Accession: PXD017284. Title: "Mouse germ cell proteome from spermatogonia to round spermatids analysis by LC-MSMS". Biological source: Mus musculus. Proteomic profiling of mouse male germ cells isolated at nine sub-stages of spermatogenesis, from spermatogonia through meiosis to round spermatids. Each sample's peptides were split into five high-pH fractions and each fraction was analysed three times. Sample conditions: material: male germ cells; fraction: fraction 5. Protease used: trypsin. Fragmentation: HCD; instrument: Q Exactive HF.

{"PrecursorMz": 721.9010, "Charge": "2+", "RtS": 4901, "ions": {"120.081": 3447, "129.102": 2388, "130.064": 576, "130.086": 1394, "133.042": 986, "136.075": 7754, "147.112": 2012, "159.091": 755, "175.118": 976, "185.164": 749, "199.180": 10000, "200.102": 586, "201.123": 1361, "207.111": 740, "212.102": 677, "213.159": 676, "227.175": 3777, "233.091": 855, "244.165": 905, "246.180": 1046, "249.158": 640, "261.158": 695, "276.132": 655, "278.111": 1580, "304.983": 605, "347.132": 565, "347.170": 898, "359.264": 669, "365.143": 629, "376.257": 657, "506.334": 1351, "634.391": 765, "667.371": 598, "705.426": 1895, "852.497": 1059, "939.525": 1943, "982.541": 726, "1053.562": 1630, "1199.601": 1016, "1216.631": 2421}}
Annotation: 199.180 a2, 136.075 imm Y, 227.175 b2, 120.081 imm F, 1216.631 y10, 129.102 y1-H2O, 147.112 y1, 939.525 y8, 705.426 y6, 1053.562 y9, 278.111 internal YN, 130.086 y1-NH3, 506.334 y4, 852.497 y7, 246.180 y2, 1199.601 y10-NH3, 347.170 internal FAQ, 634.391 y5, 185.164 internal LV-CO, 261.158 internal FL, 213.159 internal LV, 359.264 y3, 276.132 internal QF, 365.143 internal YNS, 200.102 internal AQ, 347.132 internal YNS-H2O
First choice: LIYNSFAQFLVK (almost certain, 99%)
Calculated mass: 1441.7969 Da | Error: -6.6 ppm | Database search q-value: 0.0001 | Protein: 5'-nucleotidase domain-containing protein 1 (Nt5dc1, Q8C5P5) | Measured neutral mass: 1441.787 Da | Residues whose order the peaks leave open: none